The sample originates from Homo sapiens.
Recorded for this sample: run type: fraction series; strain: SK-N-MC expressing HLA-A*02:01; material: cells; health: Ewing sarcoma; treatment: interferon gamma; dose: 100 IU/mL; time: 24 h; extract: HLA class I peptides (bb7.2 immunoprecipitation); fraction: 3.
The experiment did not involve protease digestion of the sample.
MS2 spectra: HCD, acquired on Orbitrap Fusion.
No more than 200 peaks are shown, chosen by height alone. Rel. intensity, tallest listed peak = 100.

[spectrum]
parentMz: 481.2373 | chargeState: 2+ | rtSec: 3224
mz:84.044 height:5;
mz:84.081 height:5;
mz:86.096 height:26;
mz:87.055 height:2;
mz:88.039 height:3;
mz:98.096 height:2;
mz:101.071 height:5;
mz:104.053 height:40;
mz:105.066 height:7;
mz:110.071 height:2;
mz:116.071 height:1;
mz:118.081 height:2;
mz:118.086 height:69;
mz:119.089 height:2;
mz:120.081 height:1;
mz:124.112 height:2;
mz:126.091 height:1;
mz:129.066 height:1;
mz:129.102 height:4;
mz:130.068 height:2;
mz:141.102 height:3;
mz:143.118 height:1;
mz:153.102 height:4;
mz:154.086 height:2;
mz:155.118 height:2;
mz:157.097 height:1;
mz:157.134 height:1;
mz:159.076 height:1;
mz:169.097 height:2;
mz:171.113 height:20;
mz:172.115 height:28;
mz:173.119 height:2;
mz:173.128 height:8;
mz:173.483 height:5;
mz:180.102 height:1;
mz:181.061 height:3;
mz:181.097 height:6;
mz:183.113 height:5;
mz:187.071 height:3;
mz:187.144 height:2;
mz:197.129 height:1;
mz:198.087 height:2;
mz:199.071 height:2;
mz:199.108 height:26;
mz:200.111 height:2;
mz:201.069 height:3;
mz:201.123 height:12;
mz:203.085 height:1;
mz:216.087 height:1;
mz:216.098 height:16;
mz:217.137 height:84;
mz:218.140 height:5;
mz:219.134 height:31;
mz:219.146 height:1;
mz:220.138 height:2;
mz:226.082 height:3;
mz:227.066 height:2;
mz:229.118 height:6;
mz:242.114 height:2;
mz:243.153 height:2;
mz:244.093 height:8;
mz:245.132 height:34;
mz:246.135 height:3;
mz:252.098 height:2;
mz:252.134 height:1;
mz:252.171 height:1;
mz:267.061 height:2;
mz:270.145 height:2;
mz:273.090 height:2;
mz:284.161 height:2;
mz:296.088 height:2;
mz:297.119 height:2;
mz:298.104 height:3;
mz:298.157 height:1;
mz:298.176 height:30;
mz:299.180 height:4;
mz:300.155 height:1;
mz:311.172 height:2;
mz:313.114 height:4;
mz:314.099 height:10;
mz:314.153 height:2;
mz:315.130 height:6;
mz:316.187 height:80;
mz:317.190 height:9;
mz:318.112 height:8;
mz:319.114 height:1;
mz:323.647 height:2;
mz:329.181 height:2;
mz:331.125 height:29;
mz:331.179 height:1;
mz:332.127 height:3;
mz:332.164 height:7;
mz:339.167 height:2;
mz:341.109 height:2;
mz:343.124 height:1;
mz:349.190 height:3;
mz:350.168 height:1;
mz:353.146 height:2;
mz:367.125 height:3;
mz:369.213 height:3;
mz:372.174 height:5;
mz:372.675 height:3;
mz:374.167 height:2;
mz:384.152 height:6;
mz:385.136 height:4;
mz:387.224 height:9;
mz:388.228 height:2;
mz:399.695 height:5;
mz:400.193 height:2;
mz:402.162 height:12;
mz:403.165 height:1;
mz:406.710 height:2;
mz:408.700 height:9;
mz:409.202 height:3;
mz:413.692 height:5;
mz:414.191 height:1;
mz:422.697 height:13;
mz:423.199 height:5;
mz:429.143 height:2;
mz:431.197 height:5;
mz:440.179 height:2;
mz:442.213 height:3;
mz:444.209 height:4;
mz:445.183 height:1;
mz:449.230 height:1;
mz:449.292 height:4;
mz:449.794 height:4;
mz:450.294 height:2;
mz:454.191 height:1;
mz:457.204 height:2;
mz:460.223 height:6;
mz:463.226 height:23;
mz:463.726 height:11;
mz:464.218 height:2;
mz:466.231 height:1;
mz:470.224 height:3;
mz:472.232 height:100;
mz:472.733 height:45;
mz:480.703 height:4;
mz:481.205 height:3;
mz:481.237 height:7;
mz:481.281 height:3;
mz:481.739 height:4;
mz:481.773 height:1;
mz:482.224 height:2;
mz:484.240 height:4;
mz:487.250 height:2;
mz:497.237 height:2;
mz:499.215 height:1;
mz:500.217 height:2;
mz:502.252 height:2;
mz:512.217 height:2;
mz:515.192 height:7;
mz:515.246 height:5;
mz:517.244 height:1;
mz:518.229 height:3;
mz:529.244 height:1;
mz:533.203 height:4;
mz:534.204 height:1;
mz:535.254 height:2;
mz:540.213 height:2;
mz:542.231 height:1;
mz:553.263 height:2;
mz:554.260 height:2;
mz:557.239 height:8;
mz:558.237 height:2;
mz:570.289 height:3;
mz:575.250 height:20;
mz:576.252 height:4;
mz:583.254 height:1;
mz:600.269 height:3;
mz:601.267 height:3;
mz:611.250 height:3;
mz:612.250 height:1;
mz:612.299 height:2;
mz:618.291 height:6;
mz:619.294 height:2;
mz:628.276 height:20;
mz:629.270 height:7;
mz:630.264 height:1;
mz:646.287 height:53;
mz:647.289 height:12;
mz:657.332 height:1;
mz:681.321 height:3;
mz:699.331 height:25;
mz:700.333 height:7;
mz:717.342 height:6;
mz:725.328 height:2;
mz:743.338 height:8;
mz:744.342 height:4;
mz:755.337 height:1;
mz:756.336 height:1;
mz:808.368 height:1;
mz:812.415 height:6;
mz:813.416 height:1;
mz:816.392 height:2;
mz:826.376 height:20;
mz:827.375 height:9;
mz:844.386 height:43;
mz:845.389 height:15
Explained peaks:
immonium Q-NH3	84.044
immonium L/I	86.096
immonium D	88.039
immonium Q	101.071
immonium M	104.053
y1	118.086
y1 isotope	119.089
AP-CO internal	141.102
DA-CO internal	159.076
AP internal	169.097
PT-CO internal	171.113
PT-H2O internal	181.097
DA internal	187.071
SQ-H2O internal	198.087
PT internal	199.108
PT internal isotope	200.111
y2-H2O	201.123
SQ internal	216.098
a2	217.137
a2 isotope	218.140
y2	219.134
a2 2nd isotope	219.146
y2 isotope	220.138
QD internal	244.093
b2	245.132
b2 isotope	246.135
APT-H2O internal	252.134
APT internal	270.145
y3-H2O	298.176
y3-H2O isotope	299.180
LSQ-H2O internal	311.172
SQD-H2O internal	313.114
b3-H2O	314.153
QDA internal	315.130
y3	316.187
y3 isotope	317.190
LSQ internal	329.181
SQD internal	331.125
SQD internal isotope	332.127
b3	332.164
y4-H2O	369.213
y4	387.224
y4 isotope	388.228
SQDA internal	402.162
SQDA internal isotope	403.165
b4-H2O	442.213
LSQD internal	444.209
b4	460.223
p-H2O++	472.232
p-H2O++ isotope	472.733
p++	481.237
p++ isotope	481.739
y5-H2O	484.240
y5	502.252
b5-H2O	557.239
b5	575.250
b5 isotope	576.252
y6-H2O	612.299
a6	618.291
a6 isotope	619.294
b6-H2O	628.276
b6	646.287
b6 isotope	647.289
y7-H2O	699.331
y7-H2O isotope	700.333
y7	717.342
b7-H2O	725.328
b7	743.338
b7 isotope	744.342
y8-H2O	812.415
y8-H2O isotope	813.416
a8	816.392
b8-H2O	826.376
b8-H2O isotope	827.375
b8	844.386
b8 isotope	845.389
Rank 1: MLSQDAPTV, 99%
PTMs: none; Matched intensity: 73%; Cleavages seen: 7 of 8; Taxon: Homo sapiens; Precursor neutral mass: 960.460 Da